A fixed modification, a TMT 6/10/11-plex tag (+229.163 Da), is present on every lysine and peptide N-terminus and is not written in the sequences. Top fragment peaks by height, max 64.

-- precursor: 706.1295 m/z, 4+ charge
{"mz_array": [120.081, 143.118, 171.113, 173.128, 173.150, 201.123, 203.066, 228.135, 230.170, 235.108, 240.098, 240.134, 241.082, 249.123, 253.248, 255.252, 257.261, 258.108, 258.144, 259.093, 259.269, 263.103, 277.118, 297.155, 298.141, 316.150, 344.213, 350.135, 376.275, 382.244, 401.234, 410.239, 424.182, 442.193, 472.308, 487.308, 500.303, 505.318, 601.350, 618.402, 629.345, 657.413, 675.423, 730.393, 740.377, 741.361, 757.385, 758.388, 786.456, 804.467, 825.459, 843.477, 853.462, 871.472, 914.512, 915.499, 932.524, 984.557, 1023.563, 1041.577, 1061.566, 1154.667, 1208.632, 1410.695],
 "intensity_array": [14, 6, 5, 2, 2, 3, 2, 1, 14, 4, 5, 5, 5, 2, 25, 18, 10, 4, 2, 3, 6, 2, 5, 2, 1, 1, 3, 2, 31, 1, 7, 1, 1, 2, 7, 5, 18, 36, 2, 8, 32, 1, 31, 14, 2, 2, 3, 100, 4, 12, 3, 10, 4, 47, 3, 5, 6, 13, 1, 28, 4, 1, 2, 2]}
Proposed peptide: NGVEEILGLGSLSDFEQEGLEK - 99%
Modified residues: only the fixed ones
Calculated mass: 2820.4799 Da
Error: +3.2 ppm
Share of listed intensity explained: 88%
Bond coverage: 18 of 21
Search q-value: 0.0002
Protein: Malate dehydrogenase (KIW84_044187, A0A9D5AQ33)
Position in protein: 340-361
Neutral mass: 2820.489 Da
What each peak is: 120.081 immonium F, 143.118 int LG-CO, 171.113 int LG, 173.128 int SL-CO, 201.123 int SL, 203.066 int SD, 228.135 int GLG, 230.170 whole tag, 235.108 int DF-CO, 240.098 int EQ-H2O, 240.134 int LGS-H2O, 241.082 int EE-H2O, 249.123 int FE-CO, 258.108 int EQ, 258.144 int LGS, 259.093 int EE, 263.103 int DF, 277.118 int FE, 298.141 int LSD-H2O, 316.150 int LSD, 344.213 b1, 350.135 int SDF, 376.275 y1, 401.234 b2, 472.308 a3, 487.308 y2-H2O, 500.303 b3, 505.318 y2, 601.350 a4, 618.402 y3, 629.345 b4, 657.413 y4-H2O, 675.423 y4, 730.393 a5, 740.377 b5-H2O, 741.361 b5-NH3, 758.388 b5, 786.456 y5-H2O, 804.467 y5, 843.477 a6, 853.462 b6-H2O, 871.472 b6, 914.512 y6-H2O, 915.499 y6-NH3, 932.524 y6, 984.557 b7, 1023.563 b8-H2O, 1041.577 b8, 1061.566 y7, 1154.667 b9, 1208.632 y8, 1410.695 y10

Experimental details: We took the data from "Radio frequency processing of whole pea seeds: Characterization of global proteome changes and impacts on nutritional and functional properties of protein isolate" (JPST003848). Sample origin: Lathyrus oleraceus subsp. oleraceus. Experimental condition: material: seed protein isolate. Protein digestion was performed with trypsin. The data come from Q Exactive.